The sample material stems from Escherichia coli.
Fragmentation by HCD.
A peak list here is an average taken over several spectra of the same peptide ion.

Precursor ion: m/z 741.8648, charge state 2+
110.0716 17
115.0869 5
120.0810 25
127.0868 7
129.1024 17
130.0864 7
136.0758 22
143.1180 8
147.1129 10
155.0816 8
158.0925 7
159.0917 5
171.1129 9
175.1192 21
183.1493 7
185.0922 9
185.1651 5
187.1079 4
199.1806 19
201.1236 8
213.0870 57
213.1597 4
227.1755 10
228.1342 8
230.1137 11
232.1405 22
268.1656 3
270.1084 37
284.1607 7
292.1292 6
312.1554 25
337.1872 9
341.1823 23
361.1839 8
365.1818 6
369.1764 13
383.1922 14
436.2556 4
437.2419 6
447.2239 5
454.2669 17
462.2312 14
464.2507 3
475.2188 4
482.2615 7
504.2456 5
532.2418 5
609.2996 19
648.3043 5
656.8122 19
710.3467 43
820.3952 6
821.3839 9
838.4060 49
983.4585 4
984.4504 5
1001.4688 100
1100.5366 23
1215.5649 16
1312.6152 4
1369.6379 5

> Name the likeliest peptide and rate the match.
LGPDVYQTFTEGR (very strong)

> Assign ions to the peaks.
1001.4688 y8, 213.0870 int. PD, 838.4060 y7, 710.3467 y6, 270.1084 int. GPD, 312.1554 int. PDV, 120.0810 imm(F), 1100.5366 y9, 136.0758 imm(Y), 232.1405 y2, 175.1192 y1, 656.8122 y11++, 609.2996 y5, 454.2669 a5, 1215.5649 y10, 383.1922 b4, 462.2312 y4, 369.1764 int. GPDV, 230.1137 int. QT, 821.3839 y7-NH3, 185.0922 int. PD-CO, 171.1129 b2, 361.1839 y3, 155.0816 int. GP, 143.1180 a2, 482.2615 b5, 127.0868 int. GP-CO, 158.0925 y1-NH3, 365.1818 b4-H2O, 820.3952 y7-H2O, 292.1292 int. YQ, 1369.6379 y12, 648.3043 y11-NH3++, 984.4504 y8-NH3, 1312.6152 y11, 983.4585 y8-H2O, 475.2188 int. PDVY, 464.2507 b5-H2O, 268.1656 b3

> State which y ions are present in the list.
y1, y2, y3, y4, y5, y6, y7, y8, y9, y10, y11 and y12.

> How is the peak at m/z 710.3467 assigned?
The peak at m/z 710.3467 comes from y6, that is, the last 6 residues (TFTEGR), charge 1+.

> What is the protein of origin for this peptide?
Probable dimethyl sulfoxide reductase chain YnfF (ynfF, P77783), residues 566 to 578.